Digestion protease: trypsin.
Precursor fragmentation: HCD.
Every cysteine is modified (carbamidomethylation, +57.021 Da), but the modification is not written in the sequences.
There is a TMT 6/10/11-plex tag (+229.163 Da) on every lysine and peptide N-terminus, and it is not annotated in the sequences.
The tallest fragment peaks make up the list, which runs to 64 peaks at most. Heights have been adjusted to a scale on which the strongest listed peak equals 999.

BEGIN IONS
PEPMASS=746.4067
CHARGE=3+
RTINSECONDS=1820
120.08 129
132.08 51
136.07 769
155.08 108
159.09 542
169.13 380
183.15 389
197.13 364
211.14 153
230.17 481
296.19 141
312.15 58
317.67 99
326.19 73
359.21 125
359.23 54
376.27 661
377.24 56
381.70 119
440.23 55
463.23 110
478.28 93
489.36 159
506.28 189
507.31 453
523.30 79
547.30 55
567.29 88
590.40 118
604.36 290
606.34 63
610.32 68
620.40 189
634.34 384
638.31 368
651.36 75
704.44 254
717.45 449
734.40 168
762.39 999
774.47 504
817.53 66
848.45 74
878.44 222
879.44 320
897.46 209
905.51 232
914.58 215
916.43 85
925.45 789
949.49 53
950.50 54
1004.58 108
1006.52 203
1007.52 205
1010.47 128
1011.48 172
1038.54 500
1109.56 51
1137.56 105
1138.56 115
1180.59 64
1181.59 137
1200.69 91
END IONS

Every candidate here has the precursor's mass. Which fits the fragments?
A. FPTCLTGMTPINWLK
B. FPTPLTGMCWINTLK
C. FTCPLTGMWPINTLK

FTCPLTGMWPINTLK, choice C.

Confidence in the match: 99%
Peak assignments: 120.08 is F immonium, 159.09 is W immonium, 230.17 is cleaved tag, 376.27 is y1, 377.24 is b1, 478.28 is b2, 489.36 is y2, 590.40 is y3, 610.32 is a3, 638.31 is b3, 704.44 is y4, 817.53 is y5, 848.45 is b5, 914.58 is y6, 949.49 is b6, 950.50 is b6 isotope, 1006.52 is b7, 1007.52 is b7 isotope, 1109.56 is a8, 1137.56 is b8, 1138.56 is b8 isotope